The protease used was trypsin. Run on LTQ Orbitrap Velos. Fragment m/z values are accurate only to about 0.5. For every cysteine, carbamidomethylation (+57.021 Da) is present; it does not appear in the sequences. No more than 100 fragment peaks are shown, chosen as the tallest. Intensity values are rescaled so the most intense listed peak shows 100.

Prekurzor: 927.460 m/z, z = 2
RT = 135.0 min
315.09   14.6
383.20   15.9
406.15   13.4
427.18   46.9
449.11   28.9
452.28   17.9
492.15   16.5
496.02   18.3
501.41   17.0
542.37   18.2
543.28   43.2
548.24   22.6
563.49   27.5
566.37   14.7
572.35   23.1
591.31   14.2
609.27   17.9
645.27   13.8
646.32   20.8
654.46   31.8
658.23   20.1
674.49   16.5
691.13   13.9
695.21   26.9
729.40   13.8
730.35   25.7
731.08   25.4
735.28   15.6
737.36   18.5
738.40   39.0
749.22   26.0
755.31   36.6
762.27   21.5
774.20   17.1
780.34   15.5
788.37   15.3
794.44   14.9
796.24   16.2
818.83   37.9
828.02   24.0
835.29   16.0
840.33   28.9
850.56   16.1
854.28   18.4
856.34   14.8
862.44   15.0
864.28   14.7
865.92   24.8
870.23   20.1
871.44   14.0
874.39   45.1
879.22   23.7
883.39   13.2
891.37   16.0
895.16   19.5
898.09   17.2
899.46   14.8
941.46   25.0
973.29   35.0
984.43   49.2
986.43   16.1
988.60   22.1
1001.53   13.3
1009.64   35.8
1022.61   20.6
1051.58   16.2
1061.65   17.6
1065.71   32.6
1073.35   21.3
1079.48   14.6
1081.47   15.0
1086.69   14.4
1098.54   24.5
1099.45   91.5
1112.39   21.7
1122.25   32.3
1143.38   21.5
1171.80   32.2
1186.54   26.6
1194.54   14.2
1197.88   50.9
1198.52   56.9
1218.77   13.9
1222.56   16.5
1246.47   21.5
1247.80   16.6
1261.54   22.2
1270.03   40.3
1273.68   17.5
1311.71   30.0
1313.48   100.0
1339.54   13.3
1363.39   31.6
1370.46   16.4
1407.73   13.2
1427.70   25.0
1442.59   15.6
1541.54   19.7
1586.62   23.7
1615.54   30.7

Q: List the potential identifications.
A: VITNIDVDAGTFDCVSK (confidence 99%)

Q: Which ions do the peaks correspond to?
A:
* 755.31 = y6
* 856.34 = y7
* 984.43 = y9
* 1099.45 = y10
* 1198.52 = y11
* 1313.48 = y12
* 941.46 = b9
* 737.36 = b7-H2O
* 738.40 = b7-NH3
* 1081.47 = y10-H2O or b11-H2O